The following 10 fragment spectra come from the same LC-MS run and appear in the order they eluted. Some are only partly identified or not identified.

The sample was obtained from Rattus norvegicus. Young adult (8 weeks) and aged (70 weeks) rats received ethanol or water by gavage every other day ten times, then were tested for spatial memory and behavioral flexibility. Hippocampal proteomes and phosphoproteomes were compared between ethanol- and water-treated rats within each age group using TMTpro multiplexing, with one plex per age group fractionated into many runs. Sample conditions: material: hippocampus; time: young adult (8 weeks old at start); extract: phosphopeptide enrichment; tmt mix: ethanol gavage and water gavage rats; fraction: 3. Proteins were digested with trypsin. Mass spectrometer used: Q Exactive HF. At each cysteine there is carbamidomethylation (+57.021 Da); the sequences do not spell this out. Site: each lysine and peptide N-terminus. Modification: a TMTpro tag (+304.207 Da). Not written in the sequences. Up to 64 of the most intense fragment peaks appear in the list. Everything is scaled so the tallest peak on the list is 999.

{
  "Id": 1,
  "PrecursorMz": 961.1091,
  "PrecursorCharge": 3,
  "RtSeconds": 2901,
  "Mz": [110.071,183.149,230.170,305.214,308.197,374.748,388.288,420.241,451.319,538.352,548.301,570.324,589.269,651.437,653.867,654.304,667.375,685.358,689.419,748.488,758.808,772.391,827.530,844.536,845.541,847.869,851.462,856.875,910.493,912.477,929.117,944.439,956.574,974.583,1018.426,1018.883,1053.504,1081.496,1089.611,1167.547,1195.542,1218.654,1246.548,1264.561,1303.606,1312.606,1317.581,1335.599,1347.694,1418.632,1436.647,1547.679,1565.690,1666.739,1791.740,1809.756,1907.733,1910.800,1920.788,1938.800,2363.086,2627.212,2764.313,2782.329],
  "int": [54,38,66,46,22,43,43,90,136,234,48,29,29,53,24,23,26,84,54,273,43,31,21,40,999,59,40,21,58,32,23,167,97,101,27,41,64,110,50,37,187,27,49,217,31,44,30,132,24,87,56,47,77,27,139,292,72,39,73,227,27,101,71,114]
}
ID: DGAHSGDHNS(+79.97)ATEEDEPPISK
Match confidence: probable, 85%
Runners-up: DGAHSGDHNSAT(+79.97)EEDEPPISK, unlikely, 15%
Precursor mass error: -0.2 ppm
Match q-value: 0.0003
Neutral mass: 2880.305 Da
Residues the ladder does not order: G2-A3, G6-D7, S10-T12
Assigned peaks for the leading candidate: imm H (110.071); whole tag (305.214); int(PPI) (308.197); y4++ (374.748); b1 (420.241); y1 (451.319); y2 (538.352); b3 (548.301); b9-H2O++ (589.269); y3 (651.437); b4 (685.358); y4 (748.488); b12-H2O++ (758.808); b5 (772.391); y5-H2O (827.530); y5 (845.541); b14-H3PO4++ (847.869); b7 (944.439); y6-H2O (956.574); y6 (974.583); b17-H3PO4++ (1018.426); a8 (1053.504); b8 (1081.496); y7 (1089.611); a9 (1167.547); b9 (1195.542); y8 (1218.654); b10-H3PO4 (1264.561); b11-H3PO4 (1335.599); y9 (1347.694); b12-H3PO4 (1436.647); b13-H3PO4 (1565.690); b15-H3PO4 (1809.756); b15 (1907.733); b16-H3PO4 (1938.800)

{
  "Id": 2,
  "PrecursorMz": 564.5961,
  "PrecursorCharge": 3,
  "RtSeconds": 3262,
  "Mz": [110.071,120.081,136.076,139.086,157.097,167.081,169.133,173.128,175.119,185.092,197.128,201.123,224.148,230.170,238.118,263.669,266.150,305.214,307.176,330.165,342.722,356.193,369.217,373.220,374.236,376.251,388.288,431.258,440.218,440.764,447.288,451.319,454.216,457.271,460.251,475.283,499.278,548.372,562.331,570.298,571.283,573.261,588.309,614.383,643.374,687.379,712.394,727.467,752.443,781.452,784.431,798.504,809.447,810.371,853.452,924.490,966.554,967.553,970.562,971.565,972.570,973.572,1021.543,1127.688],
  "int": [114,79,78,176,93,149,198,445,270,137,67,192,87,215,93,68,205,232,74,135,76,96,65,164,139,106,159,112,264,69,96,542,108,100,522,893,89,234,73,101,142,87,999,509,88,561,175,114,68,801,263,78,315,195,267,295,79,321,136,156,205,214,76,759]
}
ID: S(+79.97)TPAS(+79.97)PVQSPTR
Match confidence: likely, 80%
Runners-up: ST(+79.97)PAS(+79.97)PVQSPTR, unlikely, 20%
Source protein: Beta-adducin (Add2, Q05764)
Neutral mass: 1690.766 Da
Assigned peaks for the leading candidate: y1 (175.119); whole tag (305.214); y3-NH3 (356.193); y3 (373.220); y4 (460.251); b2-H3PO4 (475.283); y5-H2O (570.298); y5-NH3 (571.283); b2 (573.261); y5 (588.309); b4-H3PO4 (643.374); y6 (687.379); y7 (784.431); b5-H3PO4 (810.371); y8-H3PO4 (853.452); y9-H3PO4 (924.490); y10-H3PO4 (1021.543)

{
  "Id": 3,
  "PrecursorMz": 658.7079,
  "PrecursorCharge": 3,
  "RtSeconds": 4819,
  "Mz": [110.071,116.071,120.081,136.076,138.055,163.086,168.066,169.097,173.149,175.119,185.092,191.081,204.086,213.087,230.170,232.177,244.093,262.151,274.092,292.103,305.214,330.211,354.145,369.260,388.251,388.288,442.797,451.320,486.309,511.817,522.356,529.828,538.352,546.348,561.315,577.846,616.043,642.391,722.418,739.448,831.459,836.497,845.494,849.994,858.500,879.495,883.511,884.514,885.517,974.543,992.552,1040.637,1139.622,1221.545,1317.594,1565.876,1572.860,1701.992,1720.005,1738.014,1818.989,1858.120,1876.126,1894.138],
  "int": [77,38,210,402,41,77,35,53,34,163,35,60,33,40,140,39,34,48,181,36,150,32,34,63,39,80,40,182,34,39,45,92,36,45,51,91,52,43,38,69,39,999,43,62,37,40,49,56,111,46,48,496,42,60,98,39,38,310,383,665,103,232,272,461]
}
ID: KFSS(+79.97)PPPLAVSR
Match confidence: probable, 95%
Precursor mass error: +1.1 ppm
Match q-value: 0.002
Neutral mass: 1973.102 Da
Residues the ladder does not order: P7-V10
Assigned peaks: imm F (120.081); y1 (175.119); y2 (262.151); whole tag (305.214); b1++ (369.260); b2++ (442.797); b3++ (486.309); y6 (642.391); y7-NH3 (722.418); y7 (739.448); y8 (836.497); y10-H3PO4 (992.552); b4-H3PO4 (1040.637); y11-H3PO4 (1139.622)

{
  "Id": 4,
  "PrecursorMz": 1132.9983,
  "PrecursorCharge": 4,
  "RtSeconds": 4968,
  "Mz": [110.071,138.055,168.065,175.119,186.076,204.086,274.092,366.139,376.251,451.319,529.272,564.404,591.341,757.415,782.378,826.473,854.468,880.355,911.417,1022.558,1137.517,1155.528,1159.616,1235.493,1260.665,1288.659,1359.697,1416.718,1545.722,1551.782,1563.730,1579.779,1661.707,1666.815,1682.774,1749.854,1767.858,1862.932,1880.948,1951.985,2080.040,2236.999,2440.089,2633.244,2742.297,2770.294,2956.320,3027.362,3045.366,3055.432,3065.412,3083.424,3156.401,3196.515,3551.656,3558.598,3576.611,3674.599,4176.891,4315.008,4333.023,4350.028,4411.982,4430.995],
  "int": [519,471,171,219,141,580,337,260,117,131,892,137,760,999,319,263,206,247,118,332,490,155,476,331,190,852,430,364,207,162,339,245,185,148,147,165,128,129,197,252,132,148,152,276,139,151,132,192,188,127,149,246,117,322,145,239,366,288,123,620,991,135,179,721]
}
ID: ASQPS(+79.97)PPAHEAGYSTLAQSYTSDHPSELPEEPSS(+79.97)PQER
Match confidence: likely, 80%
Runners-up: ASQPS(+79.97)PPAHEAGYSTLAQSYTSDHPSELPEEPS(+79.97)SPQER, unlikely, 20%
Source protein: Microtubule-associated protein 2 (Map2, P15146)
Neutral mass: 4527.964 Da
Assigned peaks for the leading candidate: imm H (110.071); y1 (175.119); b1 (376.251); y4 (529.272); b3 (591.341); b5-H3PO4 (757.415); y7-H3PO4 (782.378); b6-H3PO4 (854.468); y7 (880.355); y8-H3PO4 (911.417); b8-H3PO4 (1022.558); y10-H3PO4 (1137.517); b9-H3PO4 (1159.616); y10 (1235.493); b10-H3PO4 (1288.659); b11-H3PO4 (1359.697); b12-H3PO4 (1416.718); y14-H3PO4 (1563.730); b13-H3PO4 (1579.779); y14 (1661.707); b14-H3PO4 (1666.815); b15-H3PO4 (1767.858); b16-H3PO4 (1880.948); b17-H3PO4 (1951.985); b18-H3PO4 (2080.040); b23-H3PO4 (2633.244); b24-H3PO4 (2770.294); y28-H3PO4 (3045.366); b27-H3PO4 (3083.424); b28-H3PO4 (3196.515); b31-H3PO4 (3551.656); y33-H3PO4 (3576.611); y33 (3674.599)

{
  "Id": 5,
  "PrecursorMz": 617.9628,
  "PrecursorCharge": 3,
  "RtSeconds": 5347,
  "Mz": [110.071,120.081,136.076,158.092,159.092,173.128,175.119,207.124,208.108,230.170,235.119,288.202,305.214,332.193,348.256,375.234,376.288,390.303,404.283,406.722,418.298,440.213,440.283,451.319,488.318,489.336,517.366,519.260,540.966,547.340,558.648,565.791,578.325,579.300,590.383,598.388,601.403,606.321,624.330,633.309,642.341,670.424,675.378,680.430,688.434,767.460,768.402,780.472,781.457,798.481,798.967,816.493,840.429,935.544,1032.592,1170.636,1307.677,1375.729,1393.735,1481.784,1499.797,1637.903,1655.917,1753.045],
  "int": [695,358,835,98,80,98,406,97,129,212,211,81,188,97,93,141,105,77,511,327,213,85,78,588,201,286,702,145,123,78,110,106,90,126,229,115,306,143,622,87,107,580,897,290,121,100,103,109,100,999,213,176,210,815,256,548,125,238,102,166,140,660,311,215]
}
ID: YSS(+79.97)PHQS(+79.97)LLSIR
Match confidence: likely, 80%
Runners-up: YS(+79.97)SPHQS(+79.97)LLSIR, unlikely, 20%
Neutral mass: 1850.867 Da
Assigned peaks for the leading candidate: imm H (110.071); imm Y (136.076); y1-NH3 (158.092); y1 (175.119); y2 (288.202); whole tag (305.214); y3 (375.234); a1 (440.283); y4 (488.318); y9++ (565.791); y5 (601.403); b3-H3PO4 (624.330); y6-H3PO4 (670.424); y6 (768.402); y7-H3PO4 (798.481); y8-H3PO4 (935.544); y9-H3PO4 (1032.592)

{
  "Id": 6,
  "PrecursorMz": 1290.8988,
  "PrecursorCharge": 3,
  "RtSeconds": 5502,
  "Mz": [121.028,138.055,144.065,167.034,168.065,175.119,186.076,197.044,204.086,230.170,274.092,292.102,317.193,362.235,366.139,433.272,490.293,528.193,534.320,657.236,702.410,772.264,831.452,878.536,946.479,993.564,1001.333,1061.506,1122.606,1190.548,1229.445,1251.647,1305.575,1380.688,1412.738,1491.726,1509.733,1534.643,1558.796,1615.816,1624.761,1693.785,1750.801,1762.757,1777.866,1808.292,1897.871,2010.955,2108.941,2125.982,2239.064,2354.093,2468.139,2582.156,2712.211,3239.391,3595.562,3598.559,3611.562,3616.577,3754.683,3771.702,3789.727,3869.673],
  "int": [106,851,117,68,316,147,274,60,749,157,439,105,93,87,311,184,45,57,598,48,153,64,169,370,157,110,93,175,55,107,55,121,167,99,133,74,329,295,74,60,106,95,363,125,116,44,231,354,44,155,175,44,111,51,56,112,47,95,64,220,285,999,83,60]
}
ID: GATPAEDDEDNDIDLFGS(+79.97)DEEEEDKEAAR
Match confidence: confident, 99%
Precursor mass error: -0.7 ppm
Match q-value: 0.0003
Neutral mass: 3869.675 Da
Residues the ladder does not order: P4-A5, N11-D12, I13-D14, L15-S18, K25-E26
Assigned peaks: y1 (175.119); y3 (317.193); b1 (362.235); b2 (433.272); int(PAEDD) (528.193); b3 (534.320); int(PAEDDE) (657.236); b5 (702.410); b6 (831.452); y5 (878.536); b7 (946.479); y6 (993.564); b8 (1061.506); y7 (1122.606); b9 (1190.548); y8 (1251.647); b10 (1305.575); y9 (1380.688); y10-H2O (1491.726); y10 (1509.733); b12 (1534.643); y11 (1624.761); y12-H3PO4 (1693.785); y13-H3PO4 (1750.801); b14 (1762.757); y14-H3PO4 (1897.871); y15-H3PO4 (2010.955); y15 (2108.941); y16-H3PO4 (2125.982); y17-H3PO4 (2239.064); y18-H3PO4 (2354.093); y19-H3PO4 (2468.139); y21-H3PO4 (2712.211); y26-H3PO4 (3239.391)

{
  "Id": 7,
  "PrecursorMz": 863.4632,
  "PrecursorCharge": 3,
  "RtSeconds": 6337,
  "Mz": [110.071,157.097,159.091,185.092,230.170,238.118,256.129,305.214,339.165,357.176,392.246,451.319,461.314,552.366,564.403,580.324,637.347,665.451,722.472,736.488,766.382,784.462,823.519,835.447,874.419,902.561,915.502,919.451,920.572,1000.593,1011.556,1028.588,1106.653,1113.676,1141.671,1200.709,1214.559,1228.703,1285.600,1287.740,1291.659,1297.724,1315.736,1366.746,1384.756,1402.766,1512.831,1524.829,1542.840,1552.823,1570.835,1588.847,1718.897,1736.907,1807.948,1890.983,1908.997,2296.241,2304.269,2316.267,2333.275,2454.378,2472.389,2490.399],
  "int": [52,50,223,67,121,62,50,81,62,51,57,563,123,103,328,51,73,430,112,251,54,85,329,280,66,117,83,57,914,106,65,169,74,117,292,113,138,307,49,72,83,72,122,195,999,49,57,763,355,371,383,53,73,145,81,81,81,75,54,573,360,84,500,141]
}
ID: RPPEMLLSSS(+79.97)WPSATLK
Match confidence: probable, 95%
Precursor mass error: -2.0 ppm
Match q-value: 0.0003
Source protein: Proline rich 18 (Prr18, A0A8I6AGM4)
Neutral mass: 2587.368 Da
Residues the ladder does not order: P2-E4
Assigned peaks: int(PS-CO) (157.097); imm W (159.091); int(PS) (185.092); int(PSA-H2O) (238.118); int(PSA) (256.129); whole tag (305.214); int(PSAT) (357.176); y1 (451.319); b1 (461.314); y2 (564.403); y3 (665.451); y4 (736.488); b4 (784.462); y5 (823.519); y6-H2O (902.561); b5 (915.502); y6 (920.572); a6 (1000.593); b6-NH3 (1011.556); b6 (1028.588); y7 (1106.653); a7 (1113.676); b7 (1141.671); a8 (1200.709); b8 (1228.703); a9 (1287.740); b9-H2O (1297.724); b9 (1315.736); b10-H3PO4 (1384.756); b11-H3PO4 (1570.835)

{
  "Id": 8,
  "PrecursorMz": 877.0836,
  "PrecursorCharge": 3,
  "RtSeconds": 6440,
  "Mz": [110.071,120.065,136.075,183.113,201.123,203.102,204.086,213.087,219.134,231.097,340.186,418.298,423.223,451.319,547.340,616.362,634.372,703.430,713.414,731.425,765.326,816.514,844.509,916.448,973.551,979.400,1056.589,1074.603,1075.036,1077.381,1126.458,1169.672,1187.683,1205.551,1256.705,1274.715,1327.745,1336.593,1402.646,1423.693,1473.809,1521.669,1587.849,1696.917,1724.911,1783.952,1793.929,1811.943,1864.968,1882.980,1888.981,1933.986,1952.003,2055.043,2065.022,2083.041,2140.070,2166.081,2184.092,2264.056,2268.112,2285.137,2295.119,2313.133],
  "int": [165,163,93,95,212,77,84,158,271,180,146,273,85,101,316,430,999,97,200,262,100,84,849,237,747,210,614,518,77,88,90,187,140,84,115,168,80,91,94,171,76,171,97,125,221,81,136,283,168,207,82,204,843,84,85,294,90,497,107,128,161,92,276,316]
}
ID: IESPLETLSAQNHSAS(+79.97)MTEVT
Match confidence: possible, 55%
Runners-up: IESPLETLSAQNHS(+79.97)ASMTEVT, unlikely, 30%; IESPLETLSAQNHSASMT(+79.97)EVT, unlikely, 10%
Source protein: Phospholipid phosphatase-related protein type 1 (Plppr1, Q6WAY2)
Neutral mass: 2628.229 Da
Assigned peaks for the leading candidate: imm H (110.071); y1 (120.065); y2-H2O (201.123); int(ET-CO) (203.102); int(ET-H2O) (213.087); y2 (219.134); int(ET) (231.097); int(PLE) (340.186); b1 (418.298); b2 (547.340); b3-H2O (616.362); b3 (634.372); a4 (703.430); b4-H2O (713.414); b4 (731.425); a5 (816.514); b5 (844.509); b6 (973.551); b7-H2O (1056.589); b7 (1074.603); b8-H2O (1169.672); b8 (1187.683); b9-H2O (1256.705); b9 (1274.715); b10-H2O (1327.745); b11 (1473.809); b12 (1587.849); a13 (1696.917); b13 (1724.911); a14 (1783.952); b14-H2O (1793.929); b14 (1811.943); b15-H2O (1864.968); b15 (1882.980); b16-H3PO4 (1952.003); b17-H3PO4 (2083.041); b18-H3PO4 (2184.092); b18-H2O (2264.056); b19-H3PO4 (2313.133)

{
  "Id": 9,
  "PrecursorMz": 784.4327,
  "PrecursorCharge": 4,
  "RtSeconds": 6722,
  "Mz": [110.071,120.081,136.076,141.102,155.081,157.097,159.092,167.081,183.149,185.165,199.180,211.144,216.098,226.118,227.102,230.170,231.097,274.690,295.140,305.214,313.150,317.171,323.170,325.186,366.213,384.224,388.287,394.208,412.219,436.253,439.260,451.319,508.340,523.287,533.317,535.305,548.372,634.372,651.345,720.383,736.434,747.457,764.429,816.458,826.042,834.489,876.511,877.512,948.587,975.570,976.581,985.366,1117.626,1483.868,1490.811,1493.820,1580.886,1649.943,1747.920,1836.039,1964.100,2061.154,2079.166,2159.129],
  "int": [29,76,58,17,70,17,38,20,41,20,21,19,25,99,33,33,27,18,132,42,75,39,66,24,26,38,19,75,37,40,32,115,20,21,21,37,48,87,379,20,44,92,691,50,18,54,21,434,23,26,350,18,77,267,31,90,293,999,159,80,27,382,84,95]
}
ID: MSQLLVPGASVPS(+79.97)PLRPWGPQTK
Match confidence: confident, 98%
Precursor mass error: +0.3 ppm
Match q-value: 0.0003
Source protein: Synapsin-3 (Syn3, O70441)
Neutral mass: 3133.702 Da
Residues the ladder does not order: P7-V11, P12-S13, P14-R16, P17-T22
Assigned peaks: int(PG) (155.081); imm W (159.092); int(PL-CO) (183.149); int(PL) (211.144); int(SQ) (216.098); int(PQ) (226.118); whole tag (305.214); int(PGAS) (313.150); int(VPGA) (325.186); int(PGASV) (412.219); b1 (436.253); y1 (451.319); b2 (523.287); b3 (651.345); y17+++ (720.383); a4 (736.434); b4 (764.429); b5 (877.512); a6 (948.587); b6 (976.581); y7 (1117.626); y10 (1483.868); y12-H3PO4 (1649.943); y12 (1747.920); y14-H3PO4 (1836.039); y16-H3PO4 (1964.100); y17-H3PO4 (2061.154); y17 (2159.129)

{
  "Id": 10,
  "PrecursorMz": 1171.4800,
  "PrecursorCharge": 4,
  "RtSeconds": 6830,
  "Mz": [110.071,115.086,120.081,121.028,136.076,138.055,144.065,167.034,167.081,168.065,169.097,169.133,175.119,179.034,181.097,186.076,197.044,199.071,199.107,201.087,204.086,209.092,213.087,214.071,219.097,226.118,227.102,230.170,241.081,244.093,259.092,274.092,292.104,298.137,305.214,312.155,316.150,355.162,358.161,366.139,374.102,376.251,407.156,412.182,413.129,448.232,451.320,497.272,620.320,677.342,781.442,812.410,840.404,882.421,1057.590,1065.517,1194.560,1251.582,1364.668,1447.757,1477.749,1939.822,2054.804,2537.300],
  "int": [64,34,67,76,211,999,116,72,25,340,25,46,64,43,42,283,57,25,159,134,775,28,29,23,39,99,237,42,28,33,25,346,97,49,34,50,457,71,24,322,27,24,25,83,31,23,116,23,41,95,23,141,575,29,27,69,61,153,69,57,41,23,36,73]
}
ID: GEEGYPQEGILEDM(+15.99)PVDPSSEAYEM(+15.99)PS(+79.97)EEGYQDYEPEA
Match confidence: unlikely, 30%
Runners-up: GEEGYPQEGILEDM(+15.99)PVDPSS(+79.97)EAYEM(+15.99)PSEEGYQDYEPEA, unlikely, 15%; GEEGYPQEGILEDM(+15.99)PVDPS(+79.97)SEAYEM(+15.99)PSEEGYQDYEPEA, unlikely, 15%; GEEGYPQEGILEDM(+15.99)PVDPSSEAYEM(+15.99)PSEEGYQDY(+79.97)EPEA, unlikely, 10%
Neutral mass: 4681.891 Da
Assigned peaks for the leading candidate: imm Y (136.076); y2-H2O (201.087); y2 (219.097); y3-H2O (298.137); whole tag (305.214); int(PVD) (312.155); y3 (316.150); int(PQE) (355.162); int(LED) (358.161); int(YQD) (407.156); int(PQEG) (412.182); b3 (620.320); b4 (677.342); a5 (812.410); b5 (840.404); b7 (1065.517); b8 (1194.560); b9 (1251.582); b10 (1364.668); b11 (1477.749)